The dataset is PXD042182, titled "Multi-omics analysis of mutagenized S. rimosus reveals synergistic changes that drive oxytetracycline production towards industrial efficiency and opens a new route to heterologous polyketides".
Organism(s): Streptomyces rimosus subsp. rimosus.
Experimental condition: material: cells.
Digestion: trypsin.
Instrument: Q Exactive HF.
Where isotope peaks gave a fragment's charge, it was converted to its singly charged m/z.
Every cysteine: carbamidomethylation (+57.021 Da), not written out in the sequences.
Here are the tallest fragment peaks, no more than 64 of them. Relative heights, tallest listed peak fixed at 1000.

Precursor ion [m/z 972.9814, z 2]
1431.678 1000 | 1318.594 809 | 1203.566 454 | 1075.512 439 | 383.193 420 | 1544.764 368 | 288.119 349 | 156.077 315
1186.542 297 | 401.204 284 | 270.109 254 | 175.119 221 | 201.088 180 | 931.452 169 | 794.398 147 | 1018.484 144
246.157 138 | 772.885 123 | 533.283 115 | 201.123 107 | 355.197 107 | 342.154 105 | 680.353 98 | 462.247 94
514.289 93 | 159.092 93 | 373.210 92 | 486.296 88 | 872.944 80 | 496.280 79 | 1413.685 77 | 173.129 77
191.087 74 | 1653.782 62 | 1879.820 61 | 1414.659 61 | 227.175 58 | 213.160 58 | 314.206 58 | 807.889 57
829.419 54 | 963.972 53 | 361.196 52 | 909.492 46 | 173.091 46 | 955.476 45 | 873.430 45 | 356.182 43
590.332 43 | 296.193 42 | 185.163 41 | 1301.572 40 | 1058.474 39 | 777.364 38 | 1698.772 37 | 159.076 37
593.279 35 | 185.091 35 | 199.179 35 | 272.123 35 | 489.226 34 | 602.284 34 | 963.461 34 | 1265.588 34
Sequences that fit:
1. AESIILDQGSHNFATWR (99%)
Molecular formula: C86H129N25O27 | Mass error: -0.4 ppm | Bonds covered: 15 of 16 | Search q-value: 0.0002 | Protein: Esterase (SRIMR7_14750, A0ABY3Z4L6) | Location: 353-369
Peak assignments:
1431.678 1000 [y12] | 1318.594 809 [y11] | 1203.566 454 [y10] | 1075.512 439 [y9] | 383.193 420 [b4-H2O] | 1544.764 368 [y13] | 288.119 349 [b3] | 156.077 315 [?]
1186.542 297 [y10-NH3] | 401.204 284 [b4] | 270.109 254 [b3-H2O] | 175.119 221 [y1] | 201.088 180 [b2] | 931.452 169 [y7] | 794.398 147 [y6] | 1018.484 144 [y8]
246.157 138 [?] | 772.885 123 [y13^2] | 533.283 115 [y4] | 201.123 107 [SI internal] | 355.197 107 [?] | 342.154 105 [?] | 680.353 98 [y5] | 462.247 94 [y3]
514.289 93 [b5] | 159.092 93 [immonium W] | 373.210 92 [a4] | 486.296 88 [a5] | 872.944 80 [y15^2] | 496.280 79 [b5-H2O] | 1413.685 77 [?] | 173.129 77 [SI-CO internal]
191.087 74 [?] | 1653.782 62 [?] | 1879.820 61 [?] | 1414.659 61 [y12-NH3] | 227.175 58 [II internal] | 213.160 58 [?] | 314.206 58 [SII internal] | 807.889 57 [?]
829.419 54 [y14^2] | 963.972 53 [precursor-H2O^2] | 361.196 52 [y2] | 909.492 46 [?] | 173.091 46 [a2] | 955.476 45 [?] | 873.430 45 [?] | 356.182 43 [?]
590.332 43 [?] | 296.193 42 [?] | 185.163 41 [?] | 1301.572 40 [y11-NH3] | 1058.474 39 [y9-NH3] | 777.364 38 [y6-NH3] | 1698.772 37 [?] | 159.076 37 [?]
593.279 35 [y10-H2O^2] | 185.091 35 [?] | 199.179 35 [II-CO internal] | 272.123 35 [?] | 489.226 34 [?] | 602.284 34 [y10^2] | 963.461 34 [?] | 1265.588 34 [?]